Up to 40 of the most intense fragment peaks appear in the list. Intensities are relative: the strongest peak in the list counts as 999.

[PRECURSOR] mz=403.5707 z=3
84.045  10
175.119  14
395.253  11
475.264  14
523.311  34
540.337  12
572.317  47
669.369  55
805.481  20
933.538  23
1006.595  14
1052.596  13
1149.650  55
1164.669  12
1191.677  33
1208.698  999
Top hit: RRVQPPAQTR
Probability correct: 0.99
Next best: n/a
Elemental formula: C50H89N21O14 | Mass error: +0.4 ppm | Matched intensity: 92% | Backbone bonds with an ion: 7 of 9 | Organism: Homo sapiens | Precursor neutral mass: 1207.690 Da | Order not shown by the fragments: R2-Q4
Peak labels:
mz,ion
84.05,Q-NH3 immonium
175.12,y_1
395.25,b_3-NH3
475.26,y_4
523.31,b_4-NH3
540.34,b_4
572.32,y_5
669.37,y_6
805.48,b_7
933.54,b_8
1052.60,y_9
1208.70,prec

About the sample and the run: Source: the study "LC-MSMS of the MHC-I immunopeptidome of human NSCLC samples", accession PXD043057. Organism: Homo sapiens. Frozen tumor tissue homogenized in CHAPS lysis buffer; MHC I complexes immunoprecipitated with W6/32 antibody beads, acid-eluted, peptides desalted on C18 stage tips; label-free nanoLC-MS/MS (C18, positive mode) on Q Exactive HF or Orbitrap Exploris 480. Sample conditions: material: lung tumor tissue; clinical group: non-small cell lung carcinoma; extract: MHC class I immunoprecipitation (W6/32), eluted peptides. Take into account that no protease digestion was applied to these peptides.